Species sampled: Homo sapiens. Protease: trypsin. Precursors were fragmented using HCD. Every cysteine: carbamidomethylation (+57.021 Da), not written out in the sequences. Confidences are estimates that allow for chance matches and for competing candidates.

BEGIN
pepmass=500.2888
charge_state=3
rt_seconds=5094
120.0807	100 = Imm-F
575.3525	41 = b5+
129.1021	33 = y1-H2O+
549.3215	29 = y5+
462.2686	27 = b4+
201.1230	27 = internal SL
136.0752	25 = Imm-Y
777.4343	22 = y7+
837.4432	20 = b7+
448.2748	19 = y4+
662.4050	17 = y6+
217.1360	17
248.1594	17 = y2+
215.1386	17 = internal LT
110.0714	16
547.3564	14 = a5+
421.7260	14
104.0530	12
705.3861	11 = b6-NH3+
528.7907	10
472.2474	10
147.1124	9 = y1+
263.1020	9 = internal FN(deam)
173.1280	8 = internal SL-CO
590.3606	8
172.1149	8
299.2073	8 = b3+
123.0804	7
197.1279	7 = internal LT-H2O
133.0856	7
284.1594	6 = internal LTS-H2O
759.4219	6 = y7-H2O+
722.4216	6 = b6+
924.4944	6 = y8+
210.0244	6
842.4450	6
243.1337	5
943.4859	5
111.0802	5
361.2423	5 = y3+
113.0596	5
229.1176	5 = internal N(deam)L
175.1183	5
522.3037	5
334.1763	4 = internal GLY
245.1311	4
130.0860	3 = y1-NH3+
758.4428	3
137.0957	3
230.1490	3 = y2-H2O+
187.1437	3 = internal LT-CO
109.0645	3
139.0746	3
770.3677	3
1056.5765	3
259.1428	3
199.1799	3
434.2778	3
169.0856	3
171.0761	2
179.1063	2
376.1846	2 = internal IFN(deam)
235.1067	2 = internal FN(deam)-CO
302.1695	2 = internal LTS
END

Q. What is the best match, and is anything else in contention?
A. {"KGLYIFN(deam)LTSLTK": "very high, 99%"}

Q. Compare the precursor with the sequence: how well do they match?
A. The error is +0.2 ppm relative to the theoretical m/z of 500.2887.